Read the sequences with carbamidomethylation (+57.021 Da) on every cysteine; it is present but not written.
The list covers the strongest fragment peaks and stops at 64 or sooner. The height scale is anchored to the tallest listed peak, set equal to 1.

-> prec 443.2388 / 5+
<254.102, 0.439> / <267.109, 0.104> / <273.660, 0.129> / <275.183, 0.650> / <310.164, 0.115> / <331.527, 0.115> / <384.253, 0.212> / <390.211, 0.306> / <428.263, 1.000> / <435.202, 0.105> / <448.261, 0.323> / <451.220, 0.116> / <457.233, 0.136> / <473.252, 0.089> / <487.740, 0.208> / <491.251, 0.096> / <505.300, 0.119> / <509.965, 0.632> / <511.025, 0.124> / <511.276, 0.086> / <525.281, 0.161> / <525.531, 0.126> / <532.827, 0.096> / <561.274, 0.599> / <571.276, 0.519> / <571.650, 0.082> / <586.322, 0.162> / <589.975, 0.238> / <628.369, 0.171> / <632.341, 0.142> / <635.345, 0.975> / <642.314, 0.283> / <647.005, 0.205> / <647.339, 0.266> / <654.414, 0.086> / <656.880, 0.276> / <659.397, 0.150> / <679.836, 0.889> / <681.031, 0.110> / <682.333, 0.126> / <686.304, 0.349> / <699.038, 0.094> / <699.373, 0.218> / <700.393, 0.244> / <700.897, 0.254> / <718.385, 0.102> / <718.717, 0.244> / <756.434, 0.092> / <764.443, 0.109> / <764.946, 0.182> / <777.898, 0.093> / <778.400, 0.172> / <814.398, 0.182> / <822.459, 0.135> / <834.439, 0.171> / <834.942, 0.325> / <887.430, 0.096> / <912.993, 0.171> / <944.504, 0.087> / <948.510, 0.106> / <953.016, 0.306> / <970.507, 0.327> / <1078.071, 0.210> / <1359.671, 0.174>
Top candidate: TRDRLVPGPVFGSKDNFHGL - 99%
Modifications: none
Formula: C99H154N30O28
Calculated monoisotopic mass: 2211.1549 Da
Error: +1.2 ppm
Bond coverage: 18 of 19
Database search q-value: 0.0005
Protein match: Vesicular integral-membrane protein VIP36 (LMAN2, Q12907)
Protein's organism: Homo sapiens
Neutral mass: 2211.158 Da
Assigned peaks:
<254.102, 0.439> "?" / <267.109, 0.104> "?" / <273.660, 0.129> "c4++" / <275.183, 0.650> "c2" / <310.164, 0.115> "z3" / <331.527, 0.115> "b9+++" / <384.253, 0.212> "?" / <390.211, 0.306> "c3" / <428.263, 1.000> "c7++" / <435.202, 0.105> "?" / <448.261, 0.323> "b8++" / <451.220, 0.116> "z8++" / <457.233, 0.136> "z4" / <473.252, 0.089> "y4" / <487.740, 0.208> "y9++" / <491.251, 0.096> "y14+++" / <505.300, 0.119> "c9++" / <509.965, 0.632> "c14+++" / <511.025, 0.124> "?" / <511.276, 0.086> "b4-H2O" / <525.281, 0.161> "?" / <525.531, 0.126> "?" / <532.827, 0.096> "?" / <561.274, 0.599> "y10++" / <571.276, 0.519> "z5" / <571.650, 0.082> "?" / <586.322, 0.162> "c16+++" / <589.975, 0.238> "?" / <628.369, 0.171> "c11++" / <632.341, 0.142> "?" / <635.345, 0.975> "c17+++" / <642.314, 0.283> "?" / <647.005, 0.205> "z18+++" / <647.339, 0.266> "z18+++ M+1" / <654.414, 0.086> "?" / <656.880, 0.276> "c12++" / <659.397, 0.150> "c5" / <679.836, 0.889> "z13++" / <681.031, 0.110> "c18+++" / <682.333, 0.126> "?" / <686.304, 0.349> "z6" / <699.038, 0.094> "z19+++" / <699.373, 0.218> "z19+++ M+1" / <700.393, 0.244> "c13++" / <700.897, 0.254> "c13++ M+1" / <718.385, 0.102> "?" / <718.717, 0.244> "?" / <756.434, 0.092> "?" / <764.443, 0.109> "c14++" / <764.946, 0.182> "c14++ M+1" / <777.898, 0.093> "z15++" / <778.400, 0.172> "z15++ M+1" / <814.398, 0.182> "z7" / <822.459, 0.135> "?" / <834.439, 0.171> "z16++" / <834.942, 0.325> "z16++ M+1" / <887.430, 0.096> "?" / <912.993, 0.171> "?" / <944.504, 0.087> "?" / <948.510, 0.106> "?" / <953.016, 0.306> "?" / <970.507, 0.327> "?" / <1078.071, 0.210> "?" / <1359.671, 0.174> "z13+H"

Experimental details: The sample derives from Homo sapiens. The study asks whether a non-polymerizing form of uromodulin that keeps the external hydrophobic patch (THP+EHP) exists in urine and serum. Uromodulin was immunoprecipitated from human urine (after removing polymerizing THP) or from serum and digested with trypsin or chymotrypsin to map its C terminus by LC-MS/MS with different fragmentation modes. Immunoprecipitation with anti-THP+EHP antibody; urea denaturation, TCEP reduction, chloroacetamide alkylation, PNGase F deglycosylation, trypsin/LysC or chymotrypsin digestion, C18 cleanup; Orbitrap Fusion Lumos (CID or EThcD) or Exploris 480 with FAIMS. Digestion of the proteins employed chymotrypsin. The experiment used EThcD for fragmentation.